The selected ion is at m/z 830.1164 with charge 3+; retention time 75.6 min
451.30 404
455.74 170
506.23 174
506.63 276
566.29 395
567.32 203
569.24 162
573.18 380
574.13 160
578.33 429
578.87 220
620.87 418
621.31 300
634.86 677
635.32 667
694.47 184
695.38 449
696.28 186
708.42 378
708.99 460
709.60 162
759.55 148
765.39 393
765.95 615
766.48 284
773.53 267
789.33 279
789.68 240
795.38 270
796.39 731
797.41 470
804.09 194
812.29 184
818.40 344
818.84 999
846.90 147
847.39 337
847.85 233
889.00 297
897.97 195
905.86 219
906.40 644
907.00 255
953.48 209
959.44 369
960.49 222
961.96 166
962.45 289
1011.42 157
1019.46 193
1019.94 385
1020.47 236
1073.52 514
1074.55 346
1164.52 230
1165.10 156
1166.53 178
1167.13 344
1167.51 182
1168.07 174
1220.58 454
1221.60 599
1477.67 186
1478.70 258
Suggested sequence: (tmtpro)-QLLNHTSGIFNYTEDK(tmtpro) - 0.99
Calculated mass: 2487.3255 Da; Precursor mass error: +0.8 ppm; Matched intensity: 42%; Bond coverage: 11 of 15; From protein: D-alanyl-D-alanine carboxypeptidase (KY5_2683c, A0A291Q7J8); Location: 137-152; Measured neutral mass: 2487.327 Da
Fragment ions: y1 451.30; y2 566.29; y3 695.38; y4 796.39; y5 959.44; y6 1073.52; y7 1220.58; y10 1477.67; b4 773.53; b5 2+ 455.74; b6 2+ 506.23; b8 2+ 578.33; b9 2+ 634.86; b10 2+ 708.42; b11 2+ 765.39; b12 2+ 847.39; b13 2+ 897.97; b14 2+ 962.45; b15 2+ 1019.94; b14-NH3 2+ or b14-H2O 2+ 953.48; y3 iso1 696.28; y4 iso1 797.41; y5 iso1 960.49; y6 iso1 1074.55

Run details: The sample material stems from Streptomyces formicae. Experimental condition: material: whole-cell biomass; medium: SFM agar; time: 5 days growth. Cleaved with trypsin. For these measurements the instrument was Orbitrap Eclipse and fragmentation was done by CID. MS2 resolution: low (0.5 m/z tolerance).